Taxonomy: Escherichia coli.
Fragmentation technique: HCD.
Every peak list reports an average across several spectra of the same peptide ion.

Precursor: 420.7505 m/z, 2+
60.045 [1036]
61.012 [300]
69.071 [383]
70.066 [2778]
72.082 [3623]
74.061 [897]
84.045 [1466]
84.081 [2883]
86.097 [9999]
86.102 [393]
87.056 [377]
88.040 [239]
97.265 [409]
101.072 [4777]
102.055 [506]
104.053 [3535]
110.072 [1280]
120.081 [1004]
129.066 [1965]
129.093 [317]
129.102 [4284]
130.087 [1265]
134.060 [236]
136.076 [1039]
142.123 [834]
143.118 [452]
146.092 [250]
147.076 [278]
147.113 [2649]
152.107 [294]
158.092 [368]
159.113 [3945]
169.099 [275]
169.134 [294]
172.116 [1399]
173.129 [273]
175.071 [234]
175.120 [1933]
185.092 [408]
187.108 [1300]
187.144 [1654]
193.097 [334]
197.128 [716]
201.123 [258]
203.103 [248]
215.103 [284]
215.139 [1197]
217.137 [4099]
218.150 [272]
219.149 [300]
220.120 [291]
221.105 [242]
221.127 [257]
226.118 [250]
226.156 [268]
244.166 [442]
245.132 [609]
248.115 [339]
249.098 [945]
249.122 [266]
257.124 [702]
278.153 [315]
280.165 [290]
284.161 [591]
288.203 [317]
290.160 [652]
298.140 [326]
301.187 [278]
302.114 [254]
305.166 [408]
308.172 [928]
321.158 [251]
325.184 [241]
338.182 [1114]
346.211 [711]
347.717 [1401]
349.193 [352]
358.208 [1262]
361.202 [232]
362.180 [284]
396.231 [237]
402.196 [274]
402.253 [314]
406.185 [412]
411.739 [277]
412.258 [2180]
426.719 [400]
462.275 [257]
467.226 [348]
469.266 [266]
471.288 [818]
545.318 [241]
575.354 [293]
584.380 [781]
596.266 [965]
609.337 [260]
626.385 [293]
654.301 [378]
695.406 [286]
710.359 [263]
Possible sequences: {"GAQLIGGPK": "99%"}
Modified residues: none; Elemental formula: C37H65N11O11; Share of listed intensity explained: 43%; Bonds covered: 7 of 8; Taxon: Escherichia coli; Residues whose order the peaks leave open: G1-A2
Annotated peaks: imm P (70.07); imm Q-NH3 (84.05); imm K-NH3 (84.08); imm L/I (86.10); a2 (101.07); b2 (129.07); y1-H2O (129.10); y1-NH3 (130.09); y1 (147.11); y2-H2O (226.16); y2 (244.17); b3 (257.12); y3-NH3 (284.16); y3 (301.19); IGGP internal (325.18); y4 (358.21); QLIG internal (412.26); y5 (471.29); y6 (584.38); y7-NH3 (695.41)